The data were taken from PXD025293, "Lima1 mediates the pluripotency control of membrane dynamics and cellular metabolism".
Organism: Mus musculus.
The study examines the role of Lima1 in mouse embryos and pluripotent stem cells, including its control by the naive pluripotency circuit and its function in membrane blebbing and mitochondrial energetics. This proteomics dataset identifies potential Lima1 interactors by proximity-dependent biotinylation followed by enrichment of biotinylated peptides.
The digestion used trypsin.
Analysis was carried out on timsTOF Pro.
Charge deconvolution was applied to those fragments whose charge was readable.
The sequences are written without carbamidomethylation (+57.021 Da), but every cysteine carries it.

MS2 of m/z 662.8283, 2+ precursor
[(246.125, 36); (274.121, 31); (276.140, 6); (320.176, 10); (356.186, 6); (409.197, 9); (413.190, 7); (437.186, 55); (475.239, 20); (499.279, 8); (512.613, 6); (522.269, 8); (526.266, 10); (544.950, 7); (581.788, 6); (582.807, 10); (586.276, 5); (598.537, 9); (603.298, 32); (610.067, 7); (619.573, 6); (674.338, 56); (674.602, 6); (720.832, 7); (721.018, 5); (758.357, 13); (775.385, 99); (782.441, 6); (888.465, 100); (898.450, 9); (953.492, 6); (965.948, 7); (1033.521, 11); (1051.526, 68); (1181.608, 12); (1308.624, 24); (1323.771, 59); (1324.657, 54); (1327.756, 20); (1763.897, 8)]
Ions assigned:
a_2: 246.125
b_2: 274.121
a_3: 409.197
b_3: 437.186
y_3: 475.239
y_8^2+: 526.266
y_9^2+: 582.807
y_4-NH3: 586.276
y_4: 603.298
y_5: 674.338
y_6-NH3: 758.357
y_6: 775.385
y_7: 888.465
y_8-H2O: 1033.521
y_8: 1051.526
Interpretation: CLYLTAQYHR
How sure: very high, 99%
Modifications: only the fixed ones; Elemental formula: C59H89N17O16S; Source protein: Cell division cycle protein 16 homolog (Cdc16, Q8R349); Taxon: Mus musculus; Measured neutral mass: 1323.642 Da; Termini: one end was not made by the enzyme; Residues whose order the peaks leave open: Y8-R10